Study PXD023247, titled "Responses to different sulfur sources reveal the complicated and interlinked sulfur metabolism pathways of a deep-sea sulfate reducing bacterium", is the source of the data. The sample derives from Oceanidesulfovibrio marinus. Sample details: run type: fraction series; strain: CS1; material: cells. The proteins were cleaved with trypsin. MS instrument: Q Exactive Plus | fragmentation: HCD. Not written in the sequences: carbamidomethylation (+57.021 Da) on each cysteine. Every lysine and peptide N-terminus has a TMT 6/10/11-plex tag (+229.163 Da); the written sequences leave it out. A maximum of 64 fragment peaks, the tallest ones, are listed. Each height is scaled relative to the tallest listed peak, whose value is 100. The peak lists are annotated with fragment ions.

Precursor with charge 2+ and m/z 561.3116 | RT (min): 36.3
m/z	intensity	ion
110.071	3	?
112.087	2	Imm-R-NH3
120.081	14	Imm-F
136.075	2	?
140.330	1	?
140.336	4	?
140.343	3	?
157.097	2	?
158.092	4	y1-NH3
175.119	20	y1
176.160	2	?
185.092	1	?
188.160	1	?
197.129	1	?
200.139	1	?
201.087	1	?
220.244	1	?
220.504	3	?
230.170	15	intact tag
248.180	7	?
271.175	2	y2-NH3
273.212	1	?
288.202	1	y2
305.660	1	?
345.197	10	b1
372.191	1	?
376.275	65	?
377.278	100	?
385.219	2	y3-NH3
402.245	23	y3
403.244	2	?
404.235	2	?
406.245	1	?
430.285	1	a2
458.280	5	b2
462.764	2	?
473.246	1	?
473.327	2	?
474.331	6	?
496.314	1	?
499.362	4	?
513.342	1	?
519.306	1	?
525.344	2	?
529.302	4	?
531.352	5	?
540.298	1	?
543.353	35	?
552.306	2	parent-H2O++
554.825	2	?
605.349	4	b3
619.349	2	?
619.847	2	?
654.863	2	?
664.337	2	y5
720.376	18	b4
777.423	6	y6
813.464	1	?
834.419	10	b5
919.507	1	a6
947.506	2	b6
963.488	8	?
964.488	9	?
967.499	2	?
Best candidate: DLFDNIR [0.99]
Modified residues: only the fixed ones
Elemental formula: C47[13C]4H81N12[15N]O15
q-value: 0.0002
Neutral mass: 1120.609 Da
Order not fixed by the main ion series: none